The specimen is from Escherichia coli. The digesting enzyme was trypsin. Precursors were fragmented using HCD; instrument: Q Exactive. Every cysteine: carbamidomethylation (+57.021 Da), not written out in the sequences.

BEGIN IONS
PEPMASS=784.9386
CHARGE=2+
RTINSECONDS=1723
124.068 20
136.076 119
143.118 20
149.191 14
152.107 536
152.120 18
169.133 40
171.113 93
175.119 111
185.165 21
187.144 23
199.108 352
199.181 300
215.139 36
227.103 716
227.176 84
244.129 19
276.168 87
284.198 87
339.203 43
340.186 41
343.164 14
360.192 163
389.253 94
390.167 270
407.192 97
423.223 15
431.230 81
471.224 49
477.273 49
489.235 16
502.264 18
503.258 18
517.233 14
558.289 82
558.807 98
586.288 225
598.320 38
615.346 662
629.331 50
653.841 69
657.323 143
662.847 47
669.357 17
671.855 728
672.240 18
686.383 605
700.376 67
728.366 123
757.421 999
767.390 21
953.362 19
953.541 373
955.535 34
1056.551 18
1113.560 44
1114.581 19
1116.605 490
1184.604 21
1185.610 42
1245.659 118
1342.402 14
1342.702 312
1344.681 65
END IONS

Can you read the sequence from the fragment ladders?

The precursor, m/z 784.9386 with charge state 2+, has neutral mass 1567.863 Da.

y series read C-terminus first; origin at water plus a proton (19.018):
y1 175.119: +156.101 = R
y2 276.168: +101.049 = T
y3 389.253: +113.085 = L/I
y5 615.346: +226.093 = tentatively E + P, order unknown
y6 686.383: +71.037 = A
y7 757.421: +71.038 = A
y? 953.541: +196.120 = tentatively P + V, order unknown
y? 1116.605: +163.064 = Y
y? 1245.659: +129.054 = E
y? 1342.702: +97.043 = P
Delta (MH+ - last y): 226.17 = a gap consistent with L/I + L/I

What the steps support is {226.17}PEY{196.120}AA{226.093}LTR; they leave the rest open. Leu and Ile weigh the same, so both are written L.

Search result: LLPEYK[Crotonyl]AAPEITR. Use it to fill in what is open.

226.17 = LL (calculated 226.168)
196.120 = K[Crotonyl] (calculated 196.121)
226.093 = PE (calculated 226.095)
Total: 1567.861 Da calculated, 1567.863 Da from the precursor.

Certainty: confident, 99%
Fragment assignments: 136.076: imm Y | 175.119: y_1+ | 187.144: int. IT-CO | 199.108: int. PE-CO | 199.181: a_2+ | 215.139: int. IT | 227.103: int. PE | 227.176: b_2+ | 276.168: y_2+ | 339.203: int. K[Crotonyl]AA | 340.186: int. LPE | 360.192: int. YK[Crotonyl] | 389.253: y_3+ | 390.167: int. PEY | 431.230: int. YK[Crotonyl]A | 471.224: int. EYK[Crotonyl]-H2O | 477.273: y_8++ | 489.235: int. EYK[Crotonyl] | 502.264: int. YK[Crotonyl]AA | 558.807: y_9++ | 586.288: int. PEYK[Crotonyl] | 598.320: b_5-H2O+ | 615.346: y_5+ | 657.323: int. PEYK[Crotonyl]A | 662.847: y_11-H2O++ | 669.357: y_6-NH3+ | 671.855: y_11++ | 686.383: y_6+ | 728.366: int. PEYK[Crotonyl]AA | 757.421: y_7+ | 953.541: y_8+ | 1116.605: y_9+ | 1245.659: y_10+ | 1342.702: y_11+